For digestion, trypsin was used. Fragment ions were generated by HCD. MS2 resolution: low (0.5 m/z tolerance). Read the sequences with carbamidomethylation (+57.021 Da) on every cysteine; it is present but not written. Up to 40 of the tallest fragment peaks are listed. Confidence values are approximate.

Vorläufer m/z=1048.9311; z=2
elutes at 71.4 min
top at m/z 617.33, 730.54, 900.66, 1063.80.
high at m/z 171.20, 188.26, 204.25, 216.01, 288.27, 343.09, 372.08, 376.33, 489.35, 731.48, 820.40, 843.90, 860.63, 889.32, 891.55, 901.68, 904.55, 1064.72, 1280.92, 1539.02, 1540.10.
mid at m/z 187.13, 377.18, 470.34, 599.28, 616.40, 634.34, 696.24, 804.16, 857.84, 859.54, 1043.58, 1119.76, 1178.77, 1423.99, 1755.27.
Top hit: DATAQELEQGYAGEEGEDGQ
Conf.: good
Lower-ranked matches: nothing close
Calculated monoisotopic mass: 2095.8454 Da
Mass error: +1.1 ppm
Bond coverage: 8 of 19
Source protein: Peptidyl-prolyl cis-trans isomerase (DR_2464, Q9RRM4)
Protein positions: 139-158
Taxon: Deinococcus radiodurans
Matched peaks: y2 (204.25) | y6 (634.34) | y8 (820.40) | y9 (891.55) | b2 (187.13) | b3 (288.27) | b6 (616.40) | b10 (1043.58) | b5-NH3 (470.34) | b6-NH3 (599.28) | a11 (1178.77)